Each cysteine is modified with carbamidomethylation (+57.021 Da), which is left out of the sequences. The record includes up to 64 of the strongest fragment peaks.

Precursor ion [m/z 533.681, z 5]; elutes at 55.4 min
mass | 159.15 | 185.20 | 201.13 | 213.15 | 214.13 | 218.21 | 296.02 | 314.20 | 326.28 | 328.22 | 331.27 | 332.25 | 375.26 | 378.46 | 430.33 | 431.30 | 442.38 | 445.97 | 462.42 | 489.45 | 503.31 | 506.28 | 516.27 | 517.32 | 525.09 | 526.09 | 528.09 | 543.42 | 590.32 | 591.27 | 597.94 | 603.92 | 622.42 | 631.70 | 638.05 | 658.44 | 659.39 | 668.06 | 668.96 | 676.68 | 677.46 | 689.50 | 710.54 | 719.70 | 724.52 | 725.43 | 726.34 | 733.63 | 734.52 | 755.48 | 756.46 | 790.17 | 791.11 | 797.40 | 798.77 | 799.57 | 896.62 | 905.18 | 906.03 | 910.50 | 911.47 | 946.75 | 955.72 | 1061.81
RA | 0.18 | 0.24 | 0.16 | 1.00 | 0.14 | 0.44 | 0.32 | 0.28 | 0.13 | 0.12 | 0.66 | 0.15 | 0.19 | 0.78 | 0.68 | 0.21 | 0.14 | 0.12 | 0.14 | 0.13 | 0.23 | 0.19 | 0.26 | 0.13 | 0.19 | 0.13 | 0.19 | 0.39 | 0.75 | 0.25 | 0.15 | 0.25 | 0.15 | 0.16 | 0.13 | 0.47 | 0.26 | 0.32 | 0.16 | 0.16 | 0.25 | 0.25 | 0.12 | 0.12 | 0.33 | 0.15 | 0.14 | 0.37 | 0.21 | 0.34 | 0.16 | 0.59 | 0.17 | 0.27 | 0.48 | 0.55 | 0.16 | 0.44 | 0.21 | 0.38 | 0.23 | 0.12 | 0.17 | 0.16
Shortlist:
- EAWDKDKTQIHIMPDTPDIVLAK (prob. 99%)
Mods: none | Calculated mass: 2663.3629 Da | Matched intensity: 42% | Bond coverage: 10 of 22 | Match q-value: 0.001 | Species: Homo sapiens
Peak assignments:
- Imm-W, 159.15
- b(2), 201.13
- y(2), 218.21
- y(3)-NH3, 314.20
- y(3), 331.27
- y(7)(2+), 378.46
- y(4), 430.33
- y(4) M+1, 431.30
- y(5), 543.42
- y(6), 658.44
- y(6) M+1, 659.39
- b(11)-H2O(2+), 668.06
- b(12)-H2O(2+), 724.52
- b(12)(2+), 733.63
- y(7), 755.48
- y(7) M+1, 756.46
- b(13)(2+), 798.77
- b(15)(2+), 905.18
- b(16)(2+), 955.72
- b(18)(2+), 1061.81

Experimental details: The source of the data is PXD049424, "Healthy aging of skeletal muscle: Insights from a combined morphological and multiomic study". The sample comes from Homo sapiens. The sample: material: skeletal muscle biopsy; clinical group: healthy (no neuromuscular disorder); extract: whole tissue protein lysate, tryptic digest. Digestion enzyme: trypsin. The mass spectrometer used was Orbitrap Fusion Lumos, with HCD as the fragmentation method. The fragment scans are low resolution (about ±0.5 m/z).